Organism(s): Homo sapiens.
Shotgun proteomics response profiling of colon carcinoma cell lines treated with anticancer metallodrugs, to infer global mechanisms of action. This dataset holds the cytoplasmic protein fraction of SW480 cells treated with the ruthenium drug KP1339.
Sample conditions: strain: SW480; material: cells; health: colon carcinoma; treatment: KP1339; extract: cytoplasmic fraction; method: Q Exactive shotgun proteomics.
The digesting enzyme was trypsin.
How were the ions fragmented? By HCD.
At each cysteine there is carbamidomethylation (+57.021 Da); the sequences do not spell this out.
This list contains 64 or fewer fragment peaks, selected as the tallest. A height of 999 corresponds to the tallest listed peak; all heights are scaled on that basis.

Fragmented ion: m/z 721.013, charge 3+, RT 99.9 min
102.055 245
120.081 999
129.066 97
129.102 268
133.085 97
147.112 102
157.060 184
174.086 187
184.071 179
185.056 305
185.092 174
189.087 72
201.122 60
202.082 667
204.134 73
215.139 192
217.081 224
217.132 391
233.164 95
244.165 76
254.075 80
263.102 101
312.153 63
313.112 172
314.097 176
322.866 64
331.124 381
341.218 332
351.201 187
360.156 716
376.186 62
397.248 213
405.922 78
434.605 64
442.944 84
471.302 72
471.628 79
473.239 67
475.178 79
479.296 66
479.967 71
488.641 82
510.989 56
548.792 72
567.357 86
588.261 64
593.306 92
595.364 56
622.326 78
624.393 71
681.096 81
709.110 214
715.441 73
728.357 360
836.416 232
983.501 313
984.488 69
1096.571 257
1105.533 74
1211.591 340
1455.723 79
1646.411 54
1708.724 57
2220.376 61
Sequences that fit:
* NSELFDPFDLFDVRDFGK (prob. 99%)
Calculated mass: 2160.0164 Da
Intensity explained: 65%
Cleavages seen: 11 of 17
Source protein: Guanine nucleotide exchange factor VAV2 (VAV2, P52735)
Measured neutral mass: 2160.017 Da
Residues whose order the peaks leave open: N1-S2, L4-D6, P7-F8, D12-V13, R14-D15
Matched peaks: 120.08 imm F; 360.16 int FDP; 202.08 b2; 331.12 b3; 728.36 y12²⁺; 1211.59 y10; 983.50 y8; 185.06 b2-NH3; 129.10 y1-H2O; 1096.57 y9; 102.06 imm E; 836.42 y7; 217.08 int SE; 351.20 y3; 174.09 a2; 184.07 b2-H2O; 314.10 b3-NH3; 313.11 b3-H2O; 147.11 y1; 263.10 int FD; 475.18 int DPFD; 1455.72 y12; 622.33 y5; 204.13 y2; 548.79 y9²⁺; 189.09 int SE-CO; 473.24 int LFDP; 376.19 int LFD